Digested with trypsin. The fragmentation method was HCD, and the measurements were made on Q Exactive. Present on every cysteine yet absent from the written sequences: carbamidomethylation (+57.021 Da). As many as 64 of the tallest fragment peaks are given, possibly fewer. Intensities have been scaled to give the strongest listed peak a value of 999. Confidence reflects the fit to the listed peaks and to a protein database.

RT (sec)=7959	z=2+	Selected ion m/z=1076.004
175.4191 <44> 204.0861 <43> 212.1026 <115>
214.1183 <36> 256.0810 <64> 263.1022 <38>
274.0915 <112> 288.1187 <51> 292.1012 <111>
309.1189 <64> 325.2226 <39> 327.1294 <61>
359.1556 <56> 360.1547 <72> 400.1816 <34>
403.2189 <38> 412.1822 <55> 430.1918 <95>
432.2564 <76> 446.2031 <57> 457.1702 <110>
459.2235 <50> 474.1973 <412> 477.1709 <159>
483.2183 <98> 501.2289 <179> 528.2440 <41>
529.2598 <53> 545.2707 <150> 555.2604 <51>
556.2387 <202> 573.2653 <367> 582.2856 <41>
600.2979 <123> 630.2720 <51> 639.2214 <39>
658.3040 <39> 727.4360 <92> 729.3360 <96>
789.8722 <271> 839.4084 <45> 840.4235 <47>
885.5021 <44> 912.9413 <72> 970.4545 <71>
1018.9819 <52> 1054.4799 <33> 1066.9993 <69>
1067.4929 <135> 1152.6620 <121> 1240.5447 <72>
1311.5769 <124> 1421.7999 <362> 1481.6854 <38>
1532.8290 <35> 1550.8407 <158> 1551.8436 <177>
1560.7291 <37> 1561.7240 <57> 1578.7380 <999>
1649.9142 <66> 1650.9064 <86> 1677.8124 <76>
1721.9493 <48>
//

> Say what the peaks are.
212.1026	b2
263.1022	internal DF
309.1189	b3-H2O
327.1294	b3
360.1547	internal PDF
432.2564	y3
446.2031	a4
457.1702	b4-NH3
459.2235	internal PDFV
474.1973	b4
545.2707	a5
555.2604	b5-H2O
556.2387	b5-NH3
573.2653	b5
789.8722	y14(2+)
839.4084	y15(2+)
840.4235	b8
912.9413	y16(2+)
970.4545	y17(2+)
1018.9819	y18(2+)
1054.4799	y8
1066.9993	precursor-H2O(2+)
1067.4929	precursor-NH3(2+)
1240.5447	y10
1311.5769	y11
1481.6854	y13
1560.7291	y14-H2O
1561.7240	y14-NH3
1578.7380	y14
1677.8124	y15

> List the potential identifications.
NPDFVPGIAGENETYDREK
Confidence: 99%